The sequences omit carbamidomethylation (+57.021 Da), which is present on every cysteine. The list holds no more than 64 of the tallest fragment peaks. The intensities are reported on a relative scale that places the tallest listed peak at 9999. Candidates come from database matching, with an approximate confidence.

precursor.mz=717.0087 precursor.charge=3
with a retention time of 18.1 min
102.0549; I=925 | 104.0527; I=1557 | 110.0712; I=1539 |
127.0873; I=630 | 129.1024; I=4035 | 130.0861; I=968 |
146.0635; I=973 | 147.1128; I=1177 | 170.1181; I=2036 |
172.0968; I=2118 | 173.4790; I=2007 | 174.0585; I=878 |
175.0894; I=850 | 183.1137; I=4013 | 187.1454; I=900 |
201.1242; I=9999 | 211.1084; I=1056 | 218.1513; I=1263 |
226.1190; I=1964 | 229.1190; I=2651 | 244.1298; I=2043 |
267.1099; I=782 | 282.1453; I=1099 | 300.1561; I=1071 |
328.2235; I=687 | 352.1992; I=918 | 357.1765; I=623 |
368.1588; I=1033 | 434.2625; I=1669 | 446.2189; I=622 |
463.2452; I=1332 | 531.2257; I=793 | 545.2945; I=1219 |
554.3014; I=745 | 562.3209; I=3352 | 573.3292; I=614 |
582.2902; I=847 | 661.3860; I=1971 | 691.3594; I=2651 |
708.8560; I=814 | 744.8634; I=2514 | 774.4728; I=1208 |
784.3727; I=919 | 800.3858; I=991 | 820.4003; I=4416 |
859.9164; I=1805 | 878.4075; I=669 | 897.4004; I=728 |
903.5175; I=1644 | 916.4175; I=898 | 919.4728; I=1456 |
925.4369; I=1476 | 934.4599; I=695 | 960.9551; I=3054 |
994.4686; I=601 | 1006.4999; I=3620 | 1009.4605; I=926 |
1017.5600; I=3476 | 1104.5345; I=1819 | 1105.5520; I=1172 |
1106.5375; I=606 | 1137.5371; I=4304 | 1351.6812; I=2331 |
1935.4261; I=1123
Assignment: EVAMTEHK(+86.04)MSVEEVCRK
Confidence: 90%
Precursor mass error: +1.4 ppm
Cleavages seen: 13 of 16
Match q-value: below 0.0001
Protein: Sodium/potassium-transporting ATPase subunit alpha-3 (Atp1a3, Q6PIC6)
Location: 28-44
Protein's organism: Mus musculus
Neutral mass: 2148.004 Da
Assignments: a1+ 102.0549; imm(M) 104.0527; imm(H) 110.0712; y1-H2O+ 129.1024; y1-NH3+ 130.0861; y1+ 147.1128; a2+ 201.1242; b2-H2O+ 211.1084; b2+ 229.1190; internal-EH 267.1099; b3-H2O+ 282.1453; b3+ 300.1561; internal-HK(+86.04) 352.1992; internal-TEH 368.1588; y3-NH3+ 446.2189; y3+ 463.2452; y4+ 562.3209; internal-TEHK(+86.04) 582.2902; y5+ 691.3594; y11++ 744.8634; y12-H2O++ 800.3858; y6+ 820.4003; y13++ 859.9164; y7+ 919.4728; y14++ 925.4369; y15++ 960.9551; b8-H2O+ 994.4686; y8+ 1006.4999; y9+ 1137.5371; y10+ 1351.6812

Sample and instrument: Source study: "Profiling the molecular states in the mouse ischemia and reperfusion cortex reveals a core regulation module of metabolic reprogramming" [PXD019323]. Source species: Mus musculus. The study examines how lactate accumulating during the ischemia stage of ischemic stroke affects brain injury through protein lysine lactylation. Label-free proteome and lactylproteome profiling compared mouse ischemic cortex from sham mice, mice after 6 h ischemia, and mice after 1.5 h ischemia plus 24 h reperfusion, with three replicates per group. Brain tissue lysed in 8 M urea, reduced, alkylated, trypsin digested; lactylpeptides enriched with pan anti-lactyllysine antibody beads; nanoLC (EASY-nLC 1000, 15 cm C18) on Q Exactive Plus, DDA top 12. The proteins had been digested by trypsin. Instrument: Q Exactive Plus (fragmentation by HCD).